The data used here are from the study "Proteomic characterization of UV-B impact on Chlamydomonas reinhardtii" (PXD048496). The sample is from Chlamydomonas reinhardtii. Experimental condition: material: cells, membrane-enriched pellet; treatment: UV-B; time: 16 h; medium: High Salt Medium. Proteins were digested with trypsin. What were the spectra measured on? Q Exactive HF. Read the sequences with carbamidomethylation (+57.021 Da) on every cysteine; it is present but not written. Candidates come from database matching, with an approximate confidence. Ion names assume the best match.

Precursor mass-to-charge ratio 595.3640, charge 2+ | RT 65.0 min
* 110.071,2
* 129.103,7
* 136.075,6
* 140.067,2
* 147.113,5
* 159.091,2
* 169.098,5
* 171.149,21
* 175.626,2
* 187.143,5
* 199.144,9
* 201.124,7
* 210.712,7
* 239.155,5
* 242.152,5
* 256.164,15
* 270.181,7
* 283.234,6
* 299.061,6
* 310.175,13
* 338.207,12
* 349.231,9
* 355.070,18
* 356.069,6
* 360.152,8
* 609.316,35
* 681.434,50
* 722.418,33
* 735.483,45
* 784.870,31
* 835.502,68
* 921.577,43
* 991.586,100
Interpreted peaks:
147.11 y1
310.18 y2
609.32 y5
722.42 y6
835.50 y7
991.59 y9
199.14 b2
256.16 b3
129.10 y1-H2O
171.15 a2
270.18 int(GVL)
136.08 immonium Y
Proposed sequence: VVGVLLGELYK (confident)
Calculated monoisotopic mass: 1188.7118 Da; Error: +1.4 ppm; Intensity explained: 53%; Backbone bonds with an ion: 7 of 10; Precursor neutral mass: 1188.713 Da; Order not fixed by the main ion series: G7-L9